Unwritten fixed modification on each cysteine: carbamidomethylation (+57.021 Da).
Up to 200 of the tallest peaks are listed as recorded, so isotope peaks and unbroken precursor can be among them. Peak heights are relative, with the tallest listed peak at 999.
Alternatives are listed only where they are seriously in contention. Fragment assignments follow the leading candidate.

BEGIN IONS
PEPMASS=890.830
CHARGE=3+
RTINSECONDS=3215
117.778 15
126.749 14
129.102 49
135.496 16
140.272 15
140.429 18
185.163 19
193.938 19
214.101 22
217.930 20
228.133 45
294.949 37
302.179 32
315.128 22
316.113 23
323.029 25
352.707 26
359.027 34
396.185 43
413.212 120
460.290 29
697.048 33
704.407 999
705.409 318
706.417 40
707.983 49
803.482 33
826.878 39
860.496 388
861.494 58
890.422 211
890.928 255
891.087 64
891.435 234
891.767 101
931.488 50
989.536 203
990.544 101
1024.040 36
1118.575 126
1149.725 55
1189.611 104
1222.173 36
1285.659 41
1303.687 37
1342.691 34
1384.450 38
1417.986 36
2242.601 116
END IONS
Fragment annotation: 460.290 = y4 | 704.407 = y6 | 352.707 = y6^2 | 803.482 = y7 | 860.496 = y8 | 989.536 = y9 | 1118.575 = y10 | 1189.611 = y11 | 1303.687 = y12 | 931.488 = y17^2 | 1222.173 = y23^2 | 228.133 = b2 | 413.212 = b4 | 1149.725 = b11 | 1285.659 = y12-H2O | 396.185 = b4-NH3 | 1024.040 = b20-NH3^2 | 315.128 = NAE internal | 316.113 = EEG internal | 705.409 = y6 13C | 706.417 = y6 13C2 | 861.494 = y8 13C | 990.544 = y9 13C
Peptide: INGQLVALKVISMNAEEGVPFTAIR
Estimated confidence: 99%
Chemical formula: C119H200N32O35S
Monoisotopic mass: 2669.4575 Da
Bond coverage: 12 of 24
Protein: Cyclin-dependent kinase 15 (CDK15, Q96Q40)
Position in protein: 124-148
Residues whose order the peaks leave open: I1-N2, G3-Q4, L5-L8, K9-I11, S12-M13, P20-F21, T22-R25

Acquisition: Sample source (organism): Homo sapiens. For digestion, trypsin was used. Fragmentation technique: HCD.